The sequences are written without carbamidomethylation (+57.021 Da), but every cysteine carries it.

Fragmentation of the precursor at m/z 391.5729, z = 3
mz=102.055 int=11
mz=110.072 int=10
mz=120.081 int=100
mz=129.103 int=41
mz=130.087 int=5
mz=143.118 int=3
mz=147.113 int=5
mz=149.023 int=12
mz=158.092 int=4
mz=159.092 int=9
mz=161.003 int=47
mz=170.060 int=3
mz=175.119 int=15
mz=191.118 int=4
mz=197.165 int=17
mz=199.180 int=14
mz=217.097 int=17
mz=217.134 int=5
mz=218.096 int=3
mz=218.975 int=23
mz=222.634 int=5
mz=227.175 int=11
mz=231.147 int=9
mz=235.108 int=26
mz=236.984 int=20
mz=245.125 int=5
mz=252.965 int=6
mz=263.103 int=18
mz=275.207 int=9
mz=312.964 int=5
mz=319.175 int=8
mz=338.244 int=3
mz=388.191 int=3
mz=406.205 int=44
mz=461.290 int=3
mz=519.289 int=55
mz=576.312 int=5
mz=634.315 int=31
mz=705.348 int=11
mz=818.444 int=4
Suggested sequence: KILIEDWKK
Estimated confidence: 90%
Other candidates: nothing close
PTMs: none | Formula: C56H93N13O14 | Calculated mass: 1171.6965 Da | Mass error: +0.3 ppm | Matched intensity: 19% | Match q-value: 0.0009 | Species: Homo sapiens | Order not fixed by the main ion series: K1-L3
Assignments:
y1 147.113
y2 275.207
y3 461.290
y3++ 231.147
y4 576.312
y5 705.348
y6 818.444
y1-H2O 129.103
y1-NH3 130.087
y3-NH3++ 222.634
b3-NH3 338.244
immonium E 102.055
immonium W 159.092

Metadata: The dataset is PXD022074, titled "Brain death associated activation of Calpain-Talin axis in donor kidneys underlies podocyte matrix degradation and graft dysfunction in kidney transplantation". Species sampled: Homo sapiens. Conditions of this sample: run type: fraction series; material: kidney cortex biopsy, pooled; fraction: gel slice 10. Digestion: trypsin. Tandem mass spectra were obtained on Q Exactive HF.